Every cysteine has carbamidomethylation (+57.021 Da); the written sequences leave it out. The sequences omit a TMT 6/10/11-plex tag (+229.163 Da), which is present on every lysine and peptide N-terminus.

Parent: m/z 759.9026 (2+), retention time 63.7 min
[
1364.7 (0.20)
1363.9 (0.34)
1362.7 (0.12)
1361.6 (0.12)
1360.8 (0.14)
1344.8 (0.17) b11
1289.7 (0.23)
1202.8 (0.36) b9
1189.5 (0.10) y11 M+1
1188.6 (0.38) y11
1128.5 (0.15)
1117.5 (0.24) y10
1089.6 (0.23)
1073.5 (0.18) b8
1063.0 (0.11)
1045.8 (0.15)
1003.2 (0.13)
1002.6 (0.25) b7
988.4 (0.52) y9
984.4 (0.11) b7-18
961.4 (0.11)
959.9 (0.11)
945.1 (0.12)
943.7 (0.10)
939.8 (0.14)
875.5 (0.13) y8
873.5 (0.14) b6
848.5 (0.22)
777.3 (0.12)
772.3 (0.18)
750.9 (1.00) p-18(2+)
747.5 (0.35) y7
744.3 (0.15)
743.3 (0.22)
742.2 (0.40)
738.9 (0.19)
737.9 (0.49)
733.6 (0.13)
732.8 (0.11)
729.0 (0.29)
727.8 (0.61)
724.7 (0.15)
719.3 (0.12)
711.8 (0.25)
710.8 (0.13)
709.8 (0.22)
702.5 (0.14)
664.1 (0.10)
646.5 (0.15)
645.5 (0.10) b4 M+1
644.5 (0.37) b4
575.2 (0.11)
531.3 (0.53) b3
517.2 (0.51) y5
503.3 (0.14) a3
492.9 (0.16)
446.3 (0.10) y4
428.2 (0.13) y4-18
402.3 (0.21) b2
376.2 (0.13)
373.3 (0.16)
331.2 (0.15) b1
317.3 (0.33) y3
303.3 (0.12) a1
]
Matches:
  TAELQTEAEAAR (high, 99%)
Formula: C60[13C]4H108N17[15N]O24
Theoretical neutral mass: 1517.7888 Da
Mass error: +1.2 ppm
Matched intensity: 47%
Bond coverage: 10 of 11
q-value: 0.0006
Neutral mass: 1517.791 Da

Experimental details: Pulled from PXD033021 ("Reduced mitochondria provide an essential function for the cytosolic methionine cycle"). Sample species: Paratrimastix pyriformis. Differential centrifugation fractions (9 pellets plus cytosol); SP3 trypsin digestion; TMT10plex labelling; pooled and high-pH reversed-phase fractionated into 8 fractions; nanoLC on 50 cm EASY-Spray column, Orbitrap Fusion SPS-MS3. Sample conditions: material: cells; tmt channels: differential centrifugation subcellular fractions (LOPIT). The digesting enzyme was trypsin. Mass spectrometer Orbitrap Fusion, fragmentation CID. Fragment tolerance: 0.5 m/z.